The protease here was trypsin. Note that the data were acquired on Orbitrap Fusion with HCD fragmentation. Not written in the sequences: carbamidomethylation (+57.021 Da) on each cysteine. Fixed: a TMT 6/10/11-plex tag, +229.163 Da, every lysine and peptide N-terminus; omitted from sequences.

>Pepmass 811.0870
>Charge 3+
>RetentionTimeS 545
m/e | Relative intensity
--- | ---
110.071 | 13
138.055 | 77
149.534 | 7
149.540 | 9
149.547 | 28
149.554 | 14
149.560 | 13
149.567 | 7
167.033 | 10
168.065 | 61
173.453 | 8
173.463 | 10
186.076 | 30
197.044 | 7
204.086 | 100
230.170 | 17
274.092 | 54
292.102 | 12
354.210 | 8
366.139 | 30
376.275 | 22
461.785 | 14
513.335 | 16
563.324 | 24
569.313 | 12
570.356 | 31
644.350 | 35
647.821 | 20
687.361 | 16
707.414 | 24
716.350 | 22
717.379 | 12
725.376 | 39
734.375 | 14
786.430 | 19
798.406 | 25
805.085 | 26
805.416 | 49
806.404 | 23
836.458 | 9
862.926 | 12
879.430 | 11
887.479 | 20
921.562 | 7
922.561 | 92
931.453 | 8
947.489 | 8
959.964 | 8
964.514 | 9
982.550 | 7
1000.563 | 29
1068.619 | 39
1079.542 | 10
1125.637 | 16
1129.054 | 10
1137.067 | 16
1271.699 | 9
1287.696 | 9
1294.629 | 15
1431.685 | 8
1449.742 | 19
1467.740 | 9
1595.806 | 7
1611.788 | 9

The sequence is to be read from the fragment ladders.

Neutral mass 2430.239 Da (precursor m/z 811.0870, 3+).

Series: y; read from: C-terminus; start: water plus a proton (19.018):
y1 376.275: +357.257 = K(+229.16)
y2 513.335: +137.060 = H
y3 570.356: +57.021 = G
y4 707.414: +137.058 = H
y5 836.458: +129.044 = E
y6 964.514: +128.056 = Q
y7 1079.542: +115.028 = D
y9 1294.629: +215.087 = perhaps N + T, or Q + S (order unknown)
y10 1431.685: +137.056 = H
Going from the last y ion to the whole peptide (MH+): 999.56 = an unassigned stretch

The b series goes from the N-terminus, and its starting value is a proton (1.007):
b 687.361: +686.354 = an unassigned stretch
b 786.430: +99.069 = V
b 887.479: +101.049 = T
b 1000.563: +113.084 = L/I
b 1467.740: +467.177 = an unassigned stretch
b 1595.806: +128.066 = Q

Sequence with mass gaps: {686.354}VTLH{215.087}DQEHGHK. Each L may be isoleucine.

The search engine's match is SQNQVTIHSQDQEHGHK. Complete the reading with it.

686.354 Da is (tmt)-SQNQ, whose residues add up to 686.355.
215.087 Da is SQ, whose residues add up to 215.091.
Peptide mass: 2430.241 Da (calculated).

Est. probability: 99%
Marked peaks: 110.071 imm(H), 230.170 tag ion, 354.210 y4(2+), 376.275 y1, 513.335 y2, 569.313 b8(2+), 570.356 y3, 647.821 y9(2+), 687.361 b4, 707.414 y4, 716.350 y10(2+), 734.375 b11(2+), 786.430 b5, 798.406 b12(2+), 805.085 p-H2O(3+), 805.416 p-NH3(3+), 836.458 y5, 862.926 b13(2+), 887.479 b6, 931.453 b14(2+), 947.489 y6-NH3, 959.964 b15(2+), 964.514 y6, 982.550 b7-H2O, 1000.563 b7, 1079.542 y7, 1294.629 y9, 1431.685 y10, 1467.740 b11, 1595.806 b12